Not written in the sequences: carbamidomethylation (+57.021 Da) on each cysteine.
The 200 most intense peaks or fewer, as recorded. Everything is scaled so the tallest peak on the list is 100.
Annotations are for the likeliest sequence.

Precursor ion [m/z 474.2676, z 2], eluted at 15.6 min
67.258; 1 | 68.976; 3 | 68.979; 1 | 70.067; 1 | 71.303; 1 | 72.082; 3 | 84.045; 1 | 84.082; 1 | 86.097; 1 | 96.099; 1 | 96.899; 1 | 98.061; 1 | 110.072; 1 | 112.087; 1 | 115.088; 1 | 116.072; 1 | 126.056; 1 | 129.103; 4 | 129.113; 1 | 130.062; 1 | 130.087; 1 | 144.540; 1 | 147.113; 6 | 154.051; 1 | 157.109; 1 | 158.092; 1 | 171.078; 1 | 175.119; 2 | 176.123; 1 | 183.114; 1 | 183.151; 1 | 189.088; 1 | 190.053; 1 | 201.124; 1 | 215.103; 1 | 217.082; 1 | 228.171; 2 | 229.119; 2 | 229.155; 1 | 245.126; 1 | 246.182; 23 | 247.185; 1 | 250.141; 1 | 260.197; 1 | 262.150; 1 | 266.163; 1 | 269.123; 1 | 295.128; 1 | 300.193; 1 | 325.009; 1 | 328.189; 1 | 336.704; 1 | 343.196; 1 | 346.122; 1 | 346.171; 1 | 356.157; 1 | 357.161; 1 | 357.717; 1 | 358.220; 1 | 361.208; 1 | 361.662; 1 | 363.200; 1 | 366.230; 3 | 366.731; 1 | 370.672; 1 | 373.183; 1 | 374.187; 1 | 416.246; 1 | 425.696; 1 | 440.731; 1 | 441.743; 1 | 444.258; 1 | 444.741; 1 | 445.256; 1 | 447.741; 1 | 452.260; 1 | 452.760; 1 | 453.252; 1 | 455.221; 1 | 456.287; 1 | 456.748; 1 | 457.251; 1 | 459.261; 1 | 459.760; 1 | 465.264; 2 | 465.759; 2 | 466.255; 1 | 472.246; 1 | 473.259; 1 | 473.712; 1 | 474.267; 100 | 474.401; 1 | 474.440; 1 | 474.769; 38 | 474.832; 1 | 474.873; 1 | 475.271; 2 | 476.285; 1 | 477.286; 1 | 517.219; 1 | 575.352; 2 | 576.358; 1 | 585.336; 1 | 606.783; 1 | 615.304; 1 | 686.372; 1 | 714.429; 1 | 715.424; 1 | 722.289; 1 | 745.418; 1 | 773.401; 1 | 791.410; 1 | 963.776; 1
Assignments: 175.119 is y_1+ +R; 262.150 is y_2+ +S; 363.200 is y_3+ +T; 476.285 is y_4+ +I; 575.352 is y_5+ +V; 366.230 is y_6++ +R; 217.082 is b_2+ +SE; 373.183 is b_3+ +R; 472.246 is b_4+ +V; 585.336 is b_5+ +I; 157.109 is y_1-H2O+; 158.092 is y_1-NH3+; 245.126 is y_2-NH3+; 346.171 is y_3-NH3+; 459.261 is y_4-NH3+; 714.429 is y_6-NH3+; 357.717 is y_6-NH3++; 356.157 is b_3-NH3+; 455.221 is b_4-NH3+; 189.088 is a_2+; 444.258 is a_4+; 465.264 is precursor-H2O++; 465.759 is precursor-NH3++; 474.267 is precursor++; 72.082 is V immonium; 84.045 is E-H2O immonium; 86.097 is L/I immonium; 112.087 is R-NH3 immonium; 129.113 is R immonium; 176.123 is y_1+ isotope; 357.161 is b_3-NH3+ isotope; 358.220 is y_6-NH3++ isotope; 366.731 is y_6++ isotope; 374.187 is b_3+ isotope; 474.769 is precursor++ isotope; 475.271 is precursor++ 2nd isotope; 477.286 is y_4+ isotope; 576.358 is y_5+ isotope
Candidates, best first: {"SERVITSR": "very high, 99%"}
Mods: none
Formula: C38H70N14O14
Mass error: +1.1 ppm
Share of listed intensity explained: 73%
Backbone bonds with an ion: 6 of 7
Protein's organism: Mus musculus
Measured neutral mass: 946.521 Da

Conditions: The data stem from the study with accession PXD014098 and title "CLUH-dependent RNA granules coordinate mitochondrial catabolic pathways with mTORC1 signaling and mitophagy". The sample originates from Mus musculus. Sample details: material: primary hepatocytes; genotype: liver-specific Cluh knockout. Digestion of the proteins employed trypsin. Peptides were fragmented with HCD and the spectra were recorded on Q Exactive.